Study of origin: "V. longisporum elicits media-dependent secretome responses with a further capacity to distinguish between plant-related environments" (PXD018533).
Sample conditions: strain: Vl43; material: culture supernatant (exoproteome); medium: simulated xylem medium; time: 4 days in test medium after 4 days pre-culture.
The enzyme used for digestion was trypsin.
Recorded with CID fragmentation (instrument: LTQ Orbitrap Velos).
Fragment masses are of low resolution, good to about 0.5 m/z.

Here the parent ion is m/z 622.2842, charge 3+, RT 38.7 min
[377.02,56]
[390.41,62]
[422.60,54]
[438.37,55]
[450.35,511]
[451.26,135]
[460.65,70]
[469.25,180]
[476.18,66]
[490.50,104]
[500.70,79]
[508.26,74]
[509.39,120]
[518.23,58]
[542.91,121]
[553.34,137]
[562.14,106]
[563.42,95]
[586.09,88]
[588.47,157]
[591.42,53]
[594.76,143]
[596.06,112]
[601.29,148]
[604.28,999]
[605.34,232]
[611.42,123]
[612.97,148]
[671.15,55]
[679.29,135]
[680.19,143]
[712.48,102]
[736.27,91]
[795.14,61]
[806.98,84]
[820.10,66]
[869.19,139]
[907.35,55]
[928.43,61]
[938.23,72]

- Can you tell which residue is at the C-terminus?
  Tyrosine, i.e. Y.

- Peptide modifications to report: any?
  Reportable modification: yes; oxidation on M9.

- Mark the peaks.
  {"469.25": "b(8)^2", "508.26": "b(4)", "542.91": "b(9)^2", "562.14": "b(14)^3", "591.42": "b(10)-18^2", "679.29": "y(11)^2", "736.27": "y(12)^2", "806.98": "b(13)^2", "869.19": "y(14)^2", "928.43": "y(7)"}

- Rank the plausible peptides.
  KHELPFNAM(ox)DEFHAY, 95%

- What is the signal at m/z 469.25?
  The identity of the m/z 469.25 peak is b(8)^2: the first 8 residues (KHELPFNA), charge 2+.

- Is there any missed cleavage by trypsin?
  Total missed: 1 (after K1).